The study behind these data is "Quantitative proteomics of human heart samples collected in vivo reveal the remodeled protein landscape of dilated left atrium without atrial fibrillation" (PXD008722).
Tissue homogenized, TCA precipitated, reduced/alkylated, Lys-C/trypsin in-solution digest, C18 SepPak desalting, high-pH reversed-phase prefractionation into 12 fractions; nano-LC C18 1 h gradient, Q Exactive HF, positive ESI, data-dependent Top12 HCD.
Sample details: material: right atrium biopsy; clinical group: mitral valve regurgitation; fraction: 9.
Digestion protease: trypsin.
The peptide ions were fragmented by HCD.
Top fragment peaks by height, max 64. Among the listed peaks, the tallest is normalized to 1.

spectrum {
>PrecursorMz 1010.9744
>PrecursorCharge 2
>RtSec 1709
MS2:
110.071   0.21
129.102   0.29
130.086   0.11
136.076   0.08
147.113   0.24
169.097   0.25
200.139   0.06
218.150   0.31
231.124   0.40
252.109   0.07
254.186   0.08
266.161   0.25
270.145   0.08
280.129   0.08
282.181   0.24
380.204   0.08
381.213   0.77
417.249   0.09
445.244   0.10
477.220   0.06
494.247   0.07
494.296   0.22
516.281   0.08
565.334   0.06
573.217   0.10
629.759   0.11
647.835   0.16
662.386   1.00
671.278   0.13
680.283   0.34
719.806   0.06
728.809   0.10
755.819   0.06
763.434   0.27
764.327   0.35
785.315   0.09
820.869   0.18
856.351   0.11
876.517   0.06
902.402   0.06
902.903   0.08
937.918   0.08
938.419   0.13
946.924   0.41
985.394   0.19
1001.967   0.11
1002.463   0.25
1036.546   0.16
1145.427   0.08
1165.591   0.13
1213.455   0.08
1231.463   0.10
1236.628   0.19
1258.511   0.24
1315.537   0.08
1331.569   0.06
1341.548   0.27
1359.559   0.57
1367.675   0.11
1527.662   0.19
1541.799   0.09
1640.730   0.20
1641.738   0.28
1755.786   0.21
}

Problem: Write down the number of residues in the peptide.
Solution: Residues: 17.

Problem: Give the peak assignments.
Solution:
m/z 147.11: y_1
m/z 218.15: y_2
m/z 381.21: y_3
m/z 494.30: y_4
m/z 565.33: y_5
m/z 662.39: y_6
m/z 763.43: y_7
m/z 876.52: y_8
m/z 1036.55: y_9
m/z 1165.59: y_10
m/z 1236.63: y_11
m/z 1367.68: y_12
m/z 1641.74: y_14
m/z 1755.79: y_15
m/z 946.92: y_16++
m/z 266.16: b_2
m/z 380.20: b_3
m/z 494.25: b_4
m/z 785.32: b_6
m/z 856.35: b_7
m/z 985.39: b_8
m/z 1145.43: b_9
m/z 573.22: b_9++
m/z 1258.51: b_10
m/z 629.76: b_10++
m/z 1359.56: b_11
m/z 680.28: b_11++
m/z 728.81: b_12++
m/z 764.33: b_13++
m/z 1640.73: b_14
m/z 820.87: b_14++
m/z 902.40: b_15++
m/z 937.92: b_16++
m/z 129.10: y_1-H2O
m/z 130.09: y_1-NH3
m/z 200.14: y_2-H2O
m/z 938.42: y_16-NH3++
m/z 477.22: b_4-NH3
m/z 1341.55: b_11-H2O
m/z 671.28: b_11-H2O++
m/z 719.81: b_12-H2O++
m/z 755.82: b_13-NH3++
m/z 1331.57: a_11
m/z 1001.97: prec-H2O++
m/z 1002.46: prec-NH3++
m/z 169.10: internal-PA
m/z 252.11: internal-HN
m/z 270.15: internal-TPA
m/z 282.18: internal-PAI
m/z 445.24: internal-PAIY
m/z 516.28: internal-PAIYA
m/z 110.07: imm H
m/z 136.08: imm Y
m/z 902.90: b_15++ iso1

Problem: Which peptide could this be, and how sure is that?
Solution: KHNNC(cam)MAEC(cam)LTPAIYAK, 99%

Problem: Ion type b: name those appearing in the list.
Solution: b2, b3, b4, b6, b7, b8, b9, b10, b11, b12, b13, b14, b15 and b16.

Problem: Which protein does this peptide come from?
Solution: Creatine kinase S-type, mitochondrial (CKMT2, P17540), residues 59 to 75.